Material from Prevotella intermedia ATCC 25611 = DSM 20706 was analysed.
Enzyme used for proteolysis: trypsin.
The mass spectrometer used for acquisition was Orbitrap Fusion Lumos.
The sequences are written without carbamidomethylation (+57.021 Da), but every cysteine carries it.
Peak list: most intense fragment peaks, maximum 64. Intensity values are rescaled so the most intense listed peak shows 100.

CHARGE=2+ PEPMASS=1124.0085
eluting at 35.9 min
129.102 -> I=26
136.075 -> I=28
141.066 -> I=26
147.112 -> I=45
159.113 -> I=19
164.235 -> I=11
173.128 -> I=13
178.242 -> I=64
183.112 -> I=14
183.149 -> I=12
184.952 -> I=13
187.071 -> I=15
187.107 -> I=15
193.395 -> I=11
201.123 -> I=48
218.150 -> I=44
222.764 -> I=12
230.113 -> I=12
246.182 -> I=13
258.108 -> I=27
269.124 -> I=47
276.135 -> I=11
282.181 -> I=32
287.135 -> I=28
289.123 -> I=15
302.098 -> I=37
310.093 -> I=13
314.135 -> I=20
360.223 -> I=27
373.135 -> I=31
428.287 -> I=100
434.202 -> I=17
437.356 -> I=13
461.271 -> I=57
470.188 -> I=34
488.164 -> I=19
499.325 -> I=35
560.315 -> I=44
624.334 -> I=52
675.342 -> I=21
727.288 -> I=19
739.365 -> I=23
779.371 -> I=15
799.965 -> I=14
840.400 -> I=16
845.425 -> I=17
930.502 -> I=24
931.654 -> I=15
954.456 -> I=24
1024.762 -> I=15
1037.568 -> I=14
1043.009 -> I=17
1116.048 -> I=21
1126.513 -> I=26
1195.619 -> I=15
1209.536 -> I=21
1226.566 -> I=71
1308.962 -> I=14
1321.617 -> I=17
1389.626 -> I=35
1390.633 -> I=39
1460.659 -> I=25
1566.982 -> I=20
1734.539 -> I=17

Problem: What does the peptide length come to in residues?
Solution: It contains 21 residues.

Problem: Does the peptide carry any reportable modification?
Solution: Modifications to report: none.

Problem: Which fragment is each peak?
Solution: 147.112 -> y1, 246.182 -> y2, 360.223 -> y3, 461.271 -> y4, 624.334 -> y5, 739.365 -> y6, 840.400 -> y7, 954.456 -> y8, 1226.566 -> y11, 1389.626 -> y12, 1460.659 -> y13, 201.123 -> b2, 129.102 -> y1-H2O, 1209.536 -> y11-NH3, 183.112 -> b2-H2O, 282.181 -> b3-H2O, 173.128 -> a2, 258.108 -> internal GEA, 302.098 -> internal DGE, 373.135 -> internal DGEA, 136.075 -> Imm-Y, 1390.633 -> y12 isotope

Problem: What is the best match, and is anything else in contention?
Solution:
1. ISVDGEADAYTGNNTDYTNVK, probability 0.99

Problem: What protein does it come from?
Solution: Secretion protein (CTM53_06745, A0AAJ3RT95), residues 261 to 281; it is shared, with other genes numbering 2.